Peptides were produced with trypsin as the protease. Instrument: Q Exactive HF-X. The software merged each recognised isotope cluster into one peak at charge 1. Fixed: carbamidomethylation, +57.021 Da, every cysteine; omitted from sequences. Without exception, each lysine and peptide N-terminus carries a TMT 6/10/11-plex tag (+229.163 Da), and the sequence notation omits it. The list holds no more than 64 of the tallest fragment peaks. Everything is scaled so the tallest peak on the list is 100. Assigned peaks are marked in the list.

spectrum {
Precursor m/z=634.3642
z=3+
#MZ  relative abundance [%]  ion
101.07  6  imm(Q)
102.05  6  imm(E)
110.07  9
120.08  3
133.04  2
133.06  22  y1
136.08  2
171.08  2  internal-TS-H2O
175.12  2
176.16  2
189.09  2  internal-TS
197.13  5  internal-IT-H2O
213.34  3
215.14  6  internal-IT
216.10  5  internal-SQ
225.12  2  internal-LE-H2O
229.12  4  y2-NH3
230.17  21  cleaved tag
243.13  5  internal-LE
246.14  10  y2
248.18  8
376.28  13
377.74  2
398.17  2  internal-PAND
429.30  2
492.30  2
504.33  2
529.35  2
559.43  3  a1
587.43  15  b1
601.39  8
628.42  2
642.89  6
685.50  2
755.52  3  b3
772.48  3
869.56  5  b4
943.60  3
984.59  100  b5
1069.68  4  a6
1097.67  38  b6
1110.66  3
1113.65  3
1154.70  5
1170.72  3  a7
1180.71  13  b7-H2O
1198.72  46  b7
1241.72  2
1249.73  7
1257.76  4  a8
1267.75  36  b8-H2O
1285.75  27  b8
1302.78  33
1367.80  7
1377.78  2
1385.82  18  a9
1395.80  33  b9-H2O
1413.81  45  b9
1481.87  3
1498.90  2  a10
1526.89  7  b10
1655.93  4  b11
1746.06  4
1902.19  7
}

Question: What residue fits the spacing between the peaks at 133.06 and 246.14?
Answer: For a gap of 113.08, the match is leucine or isoleucine (L/I), with residue mass 113.08.

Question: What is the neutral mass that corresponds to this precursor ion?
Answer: The value is 1900.071 Da, the product of (m/z − 1.00728) and 3.

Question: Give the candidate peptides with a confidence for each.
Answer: KPANDITSQLEIN, near certain

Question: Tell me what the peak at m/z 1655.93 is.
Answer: m/z: 1655.93 | Ion: b11 | Description: the first 11 residues (KPANDITSQLE), charge 1+

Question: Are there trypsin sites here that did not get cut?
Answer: Zero.